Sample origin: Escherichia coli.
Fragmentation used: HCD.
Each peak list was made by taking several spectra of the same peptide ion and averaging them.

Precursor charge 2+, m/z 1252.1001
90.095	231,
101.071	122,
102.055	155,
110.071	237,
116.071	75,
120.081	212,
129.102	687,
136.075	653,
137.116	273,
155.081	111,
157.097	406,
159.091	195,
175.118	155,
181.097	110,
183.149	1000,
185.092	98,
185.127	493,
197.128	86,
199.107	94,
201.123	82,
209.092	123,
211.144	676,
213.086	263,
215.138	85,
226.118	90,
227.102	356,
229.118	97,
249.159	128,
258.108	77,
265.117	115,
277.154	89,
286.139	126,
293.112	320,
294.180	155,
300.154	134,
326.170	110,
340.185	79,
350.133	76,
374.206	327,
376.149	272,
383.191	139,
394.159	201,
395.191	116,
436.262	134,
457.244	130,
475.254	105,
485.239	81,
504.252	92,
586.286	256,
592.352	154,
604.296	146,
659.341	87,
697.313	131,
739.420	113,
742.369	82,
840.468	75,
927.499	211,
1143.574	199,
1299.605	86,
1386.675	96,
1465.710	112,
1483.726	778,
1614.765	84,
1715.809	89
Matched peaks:
* 185.127 = y1
* 300.154 = y2
* 436.262 = y3
* 592.352 = y5
* 739.420 = y6
* 840.468 = y7
* 927.499 = y8
* 1143.574 = y10
* 1386.675 = y12
* 1483.726 = y13
* 742.369 = y13^2
* 1614.765 = y14
* 1715.809 = y15
* 157.097 = b2
* 286.139 = b3
* 383.191 = b4
* 659.341 = b6
* 1465.710 = y13-H2O
* 129.102 = a2
* 155.081 = int PG
* 183.149 = int PI-CO
* 199.107 = int EP-CO
* 201.123 = int VE-CO
* 209.092 = int EP-H2O
* 211.144 = int PI
* 227.102 = int EP
* 229.118 = int VE
* 249.159 = int IY-CO
* 265.117 = int YE-CO
* 277.154 = int IY
* 293.112 = int YE
* 326.170 = int VEP
* 340.185 = int EPI
* 374.206 = int PIY
* 376.149 = int YET-H2O
* 394.159 = int YET
* 604.296 = int PIYET
* 102.055 = immonium E
* 120.081 = immonium F
* 136.075 = immonium Y
* 159.091 = immonium W
Likeliest peptide: GVEPIYETMPGWSESTFGVK[+8.0142]DR[+10.0083], probability 0.99
Elemental formula: C99[13C]12H165N21[15N]6O36S | Explained intensity: 76% | Protein's organism: Escherichia coli